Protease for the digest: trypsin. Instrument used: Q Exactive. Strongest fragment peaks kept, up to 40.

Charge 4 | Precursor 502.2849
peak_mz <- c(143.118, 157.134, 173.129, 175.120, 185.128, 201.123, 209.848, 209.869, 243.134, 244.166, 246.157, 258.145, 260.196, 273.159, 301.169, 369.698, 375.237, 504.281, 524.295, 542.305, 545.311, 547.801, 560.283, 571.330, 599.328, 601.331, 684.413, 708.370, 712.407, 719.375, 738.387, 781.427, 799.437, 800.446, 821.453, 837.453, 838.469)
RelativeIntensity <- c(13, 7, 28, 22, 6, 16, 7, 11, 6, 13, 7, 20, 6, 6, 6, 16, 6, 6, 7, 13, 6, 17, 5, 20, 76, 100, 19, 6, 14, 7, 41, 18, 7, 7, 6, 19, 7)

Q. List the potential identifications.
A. RAGLGSGLSLSGLVHPELSR
Confidence in the match: 0.99
Competing matches: none

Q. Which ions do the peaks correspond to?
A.
y5: 601.331
b7: 599.328
y6: 738.387
int. LS-CO: 173.129
y1: 175.120
int. LGS: 258.145
a7: 571.330
a8: 684.413
y7: 837.453
b9-H2O: 781.427
y10++: 547.801
int. LS: 201.123
y6++: 369.698
b8: 712.407
b6: 542.305
b9 isotope: 800.446
b9: 799.437
b6-H2O: 524.295
y4: 504.281
int. EL: 243.134
y3: 375.237
y5++: 301.169

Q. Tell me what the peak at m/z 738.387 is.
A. The peak at m/z 738.387 belongs to y6, i.e. the last 6 residues (HPELSR), charge 1+.

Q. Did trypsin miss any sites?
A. Cleavage was missed after R1, for a total of 1.